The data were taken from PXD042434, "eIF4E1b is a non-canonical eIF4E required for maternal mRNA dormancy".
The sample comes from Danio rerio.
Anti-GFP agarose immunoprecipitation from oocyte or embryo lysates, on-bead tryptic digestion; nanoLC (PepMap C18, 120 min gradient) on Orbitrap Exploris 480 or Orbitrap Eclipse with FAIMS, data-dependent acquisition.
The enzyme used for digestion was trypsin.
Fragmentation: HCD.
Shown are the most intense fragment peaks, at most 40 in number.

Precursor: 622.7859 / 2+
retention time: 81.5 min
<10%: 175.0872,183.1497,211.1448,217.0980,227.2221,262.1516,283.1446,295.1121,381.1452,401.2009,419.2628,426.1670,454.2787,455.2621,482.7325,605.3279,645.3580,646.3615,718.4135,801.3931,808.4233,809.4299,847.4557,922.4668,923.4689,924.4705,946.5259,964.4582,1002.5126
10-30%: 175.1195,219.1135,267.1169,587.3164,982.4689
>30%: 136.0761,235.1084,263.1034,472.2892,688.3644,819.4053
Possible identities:
1) DFYMTDPISR (prob. 99%)
Elemental formula: C55H81N13O18S; Monoisotopic mass: 1243.5543 Da; Precursor error: +2.3 ppm; Share of listed intensity explained: 88%; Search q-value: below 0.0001; Protein match: NADH-ubiquinone oxidoreductase 75 kDa subunit, mitochondrial (ndufs1, Q5RKM2); Location: 697-706; Taxon: Danio rerio; Stretches of unproven order: D1-F2, P7-I8
Labelled peaks:
136.0761  imm Y
175.1195  y1
183.1497  internal-PI-CO
211.1448  internal-PI
235.1084  a2
262.1516  y2
263.1034  b2
267.1169  internal-YM-CO
295.1121  internal-YM
401.2009  y7-H2O^2
426.1670  b3
454.2787  y4-H2O
455.2621  y4-NH3
472.2892  y4
482.7325  y8-H2O^2
587.3164  y5
688.3644  y6
801.3931  y7-H2O
819.4053  y7
964.4582  y8-H2O
982.4689  y8